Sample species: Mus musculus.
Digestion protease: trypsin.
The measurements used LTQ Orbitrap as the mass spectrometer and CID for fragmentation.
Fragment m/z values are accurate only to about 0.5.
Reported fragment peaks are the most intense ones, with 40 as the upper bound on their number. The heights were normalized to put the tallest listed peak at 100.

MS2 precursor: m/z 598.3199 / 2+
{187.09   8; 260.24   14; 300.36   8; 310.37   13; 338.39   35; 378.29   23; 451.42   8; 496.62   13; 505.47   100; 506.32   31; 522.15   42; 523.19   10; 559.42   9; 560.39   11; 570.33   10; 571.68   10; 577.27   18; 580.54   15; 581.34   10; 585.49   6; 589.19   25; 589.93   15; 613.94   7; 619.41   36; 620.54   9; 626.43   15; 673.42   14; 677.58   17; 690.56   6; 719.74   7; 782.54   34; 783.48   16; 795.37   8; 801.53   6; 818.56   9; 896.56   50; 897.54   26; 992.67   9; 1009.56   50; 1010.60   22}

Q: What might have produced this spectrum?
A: SVLNYLQSSGK
Probability correct: 99%
Other contenders: nothing close

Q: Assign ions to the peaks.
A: y4 378.29, y5 506.32, y6 619.41, y6++ 310.37, y7 782.54, y8 896.56, y9 1009.56, y9++ 505.47, b2 187.09, b3 300.36, b5 577.27, b6 690.56, b7 818.56, b5-H2O 559.42, b5-NH3 560.39, b6-NH3 673.42, b7-NH3 801.53, p-H2O++ 589.19, y6 M+1 620.54, y7 M+1 783.48, y8 M+1 897.54, y9 M+1 1010.60

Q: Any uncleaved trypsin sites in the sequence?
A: No missed cleavages.

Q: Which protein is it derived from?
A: Sacsin (Sacs, Q9JLC8), residues 588 to 598.